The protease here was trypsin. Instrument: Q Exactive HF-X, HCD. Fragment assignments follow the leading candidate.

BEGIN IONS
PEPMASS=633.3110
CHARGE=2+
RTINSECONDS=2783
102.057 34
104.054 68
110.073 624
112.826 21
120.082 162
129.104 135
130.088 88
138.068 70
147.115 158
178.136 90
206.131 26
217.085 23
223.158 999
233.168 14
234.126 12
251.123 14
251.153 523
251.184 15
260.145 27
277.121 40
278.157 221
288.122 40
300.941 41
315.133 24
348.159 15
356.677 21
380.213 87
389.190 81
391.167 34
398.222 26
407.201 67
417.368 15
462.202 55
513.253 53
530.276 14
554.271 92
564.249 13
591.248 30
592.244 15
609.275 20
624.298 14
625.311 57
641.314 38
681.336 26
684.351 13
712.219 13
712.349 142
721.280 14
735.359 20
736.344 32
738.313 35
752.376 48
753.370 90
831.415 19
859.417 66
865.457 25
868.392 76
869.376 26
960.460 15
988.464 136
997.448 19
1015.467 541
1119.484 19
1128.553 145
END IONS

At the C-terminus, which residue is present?
Lysine (K)

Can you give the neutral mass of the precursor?
1264.607 Da, which is the difference m/z − 1.00728 multiplied by 2.

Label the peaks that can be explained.
imm(E) 102.057, imm(M) 104.054, imm(H) 110.073, imm(F) 120.082, y1-H2O 129.104, y1-NH3 130.088, y1 147.115, a2 223.158, b2 251.153, y2-H2O 260.145, internal FE 277.121, y2 278.157, internal DQA 315.133, internal AFE 348.159, b6++ 356.677, b3-H2O 380.213, y3-H2O 389.190, internal FDQ 391.167, b3 398.222, y3 407.201, internal FDQA 462.202, b4 513.253, y4 554.271, y5 625.311, b5 641.314, a6 684.351, b6 712.349, y6-H2O 735.359, y6-NH3 736.344, y6 753.370, b7 859.417, y7 868.392, b8 988.464, y8-H2O 997.448, y8 1015.467, y9 1128.553

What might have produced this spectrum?
HIFDQAFEMK (prob. 99%)

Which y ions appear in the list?
y1, y2, y3, y4, y5, y6, y7, y8 and y9.